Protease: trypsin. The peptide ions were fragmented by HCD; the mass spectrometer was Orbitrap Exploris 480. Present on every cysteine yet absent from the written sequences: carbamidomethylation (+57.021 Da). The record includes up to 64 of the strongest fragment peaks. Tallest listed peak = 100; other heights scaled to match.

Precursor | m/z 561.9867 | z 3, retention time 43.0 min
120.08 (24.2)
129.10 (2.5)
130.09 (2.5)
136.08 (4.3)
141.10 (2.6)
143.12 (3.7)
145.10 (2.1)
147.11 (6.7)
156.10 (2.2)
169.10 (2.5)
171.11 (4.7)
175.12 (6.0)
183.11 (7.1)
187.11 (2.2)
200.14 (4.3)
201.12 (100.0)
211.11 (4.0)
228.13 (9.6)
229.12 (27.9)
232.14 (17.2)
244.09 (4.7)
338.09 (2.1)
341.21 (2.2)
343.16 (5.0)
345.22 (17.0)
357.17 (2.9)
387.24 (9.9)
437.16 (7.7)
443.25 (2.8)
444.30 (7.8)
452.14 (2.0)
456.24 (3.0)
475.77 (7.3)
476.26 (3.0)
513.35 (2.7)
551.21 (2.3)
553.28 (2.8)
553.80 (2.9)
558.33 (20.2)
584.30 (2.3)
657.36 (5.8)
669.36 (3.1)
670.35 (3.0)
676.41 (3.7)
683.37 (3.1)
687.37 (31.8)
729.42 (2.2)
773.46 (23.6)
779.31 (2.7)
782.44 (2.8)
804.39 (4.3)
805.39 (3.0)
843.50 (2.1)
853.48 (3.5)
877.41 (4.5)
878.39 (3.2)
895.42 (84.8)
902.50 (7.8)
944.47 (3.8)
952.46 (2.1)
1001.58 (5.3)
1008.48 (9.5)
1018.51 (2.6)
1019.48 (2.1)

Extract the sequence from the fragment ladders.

With m/z 561.9867 and charge 3+, the precursor has a neutral mass of 1682.938 Da.

Starting from water plus a proton (19.018), the y series reads from the C-terminus:
y1 147.11: +128.09 = K
y 513.35: +366.24 = a gap that this step does not resolve
y 676.41: +163.06 = Y
y 773.46: +97.05 = P
y 902.50: +129.04 = E
y 1001.58: +99.08 = V
Final y -> MH+: 682.37 = a gap that this step does not resolve

Reading the b ions from the N-terminus, with a proton (1.007) as the start:
b2 228.13: +227.12 = a gap consistent with A + R, or L/I + N, or Q + V
b3 341.21: +113.08 = L/I
b4 456.24: +115.03 = D
b5 584.30: +128.06 = Q
b6 683.37: +99.07 = V
b7 782.44: +99.07 = V

Putting the steps together: [227.12]LDQVVEPY[366.24]K. This is not a full sequence. I and L are not distinguished.

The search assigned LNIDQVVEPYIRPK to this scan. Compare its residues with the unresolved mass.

- LN: calculated 227.127, observed 227.12
- IRP: calculated 366.238, observed 366.24
Whole peptide: calculated 1682.936 Da, measured 1682.938.

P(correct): 99%
Assignments:
- 147.11: y1
- 513.35: y4
- 676.41: y5
- 773.46: y6
- 387.24: y6^2
- 902.50: y7
- 1001.58: y8
- 228.13: b2
- 341.21: b3
- 456.24: b4
- 584.30: b5
- 683.37: b6
- 782.44: b7
- 129.10: y1-H2O
- 130.09: y1-NH3
- 443.25: y7-NH3^2
- 211.11: b2-NH3
- 200.14: a2
- 136.08: imm(Y)